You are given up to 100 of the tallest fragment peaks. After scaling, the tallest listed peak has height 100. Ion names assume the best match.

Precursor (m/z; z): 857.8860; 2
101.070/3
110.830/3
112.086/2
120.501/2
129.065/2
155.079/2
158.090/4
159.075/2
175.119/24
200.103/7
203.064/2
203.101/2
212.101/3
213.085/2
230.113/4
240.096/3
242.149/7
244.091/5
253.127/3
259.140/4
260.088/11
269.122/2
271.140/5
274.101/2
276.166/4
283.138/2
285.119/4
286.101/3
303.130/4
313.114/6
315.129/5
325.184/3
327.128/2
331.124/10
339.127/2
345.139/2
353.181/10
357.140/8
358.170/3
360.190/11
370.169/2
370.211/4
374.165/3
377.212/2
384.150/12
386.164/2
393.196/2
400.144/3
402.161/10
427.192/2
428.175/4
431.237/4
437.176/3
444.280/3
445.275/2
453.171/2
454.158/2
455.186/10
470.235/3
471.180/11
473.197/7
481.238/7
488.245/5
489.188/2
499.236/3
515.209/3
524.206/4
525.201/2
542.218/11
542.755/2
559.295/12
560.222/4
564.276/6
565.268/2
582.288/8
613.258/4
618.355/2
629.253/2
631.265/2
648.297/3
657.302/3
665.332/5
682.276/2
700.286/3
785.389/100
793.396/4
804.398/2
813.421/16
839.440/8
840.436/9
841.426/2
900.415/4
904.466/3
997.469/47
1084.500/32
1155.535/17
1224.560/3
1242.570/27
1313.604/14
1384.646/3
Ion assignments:
| m/z | ion |
|---|---|
| 101.070 | internal-GA-CO |
| 112.086 | immonium R-NH3 |
| 129.065 | internal-GA |
| 158.090 | y1-NH3 |
| 159.075 | internal-AS |
| 175.119 | y1 |
| 200.103 | internal-GAA |
| 203.064 | b2 |
| 212.101 | internal-AAS-H2O |
| 213.085 | internal-PD |
| 230.113 | internal-AAS |
| 244.091 | internal-DGA |
| 260.088 | b3 |
| 271.140 | internal-GAAA |
| 303.130 | a4 |
| 313.114 | b4-H2O |
| 315.129 | internal-DGAA |
| 331.124 | b4 |
| 374.165 | a5 |
| 384.150 | b5-H2O |
| 402.161 | b5 |
| 431.237 | y5 |
| 455.186 | b6-H2O |
| 473.197 | b6 |
| 499.236 | y11++ |
| 542.218 | b7-H2O |
| 542.755 | y12++ |
| 559.295 | y7 |
| 613.258 | b8-H2O |
| 631.265 | b8 |
| 648.297 | y15-H2O++ |
| 657.302 | y15++ |
| 700.286 | b9-H2O |
| 785.389 | y9 |
| 900.415 | y10 |
| 997.469 | y11 |
| 1084.500 | y12 |
| 1155.535 | y13 |
| 1224.560 | y14-H2O |
| 1242.570 | y14 |
| 1313.604 | y15 |
| 1384.646 | y16 |
Match: SDGAAASASPDPEGAAGGAR
Posterior probability: 99%
Formula: C67H107N23O30
Share of listed intensity explained: 65%
Backbone bonds with an ion: 13 of 19
Protein match: XK-related protein 7 (XKR7, Q5GH72)
Position in protein: 5-24
Organism: Homo sapiens
Precursor neutral mass: 1713.757 Da
Residues whose order the peaks leave open: S1-D2, P12-E13, G14-A15, A16-A19

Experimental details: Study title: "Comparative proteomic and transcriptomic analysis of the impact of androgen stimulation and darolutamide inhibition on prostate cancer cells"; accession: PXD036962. Sampled organism(s): Homo sapiens. Recorded for this sample: strain: VCaP; material: prostate cancer cell line. Proteolysis: trypsin. Recorded with HCD fragmentation (instrument: Q Exactive Plus).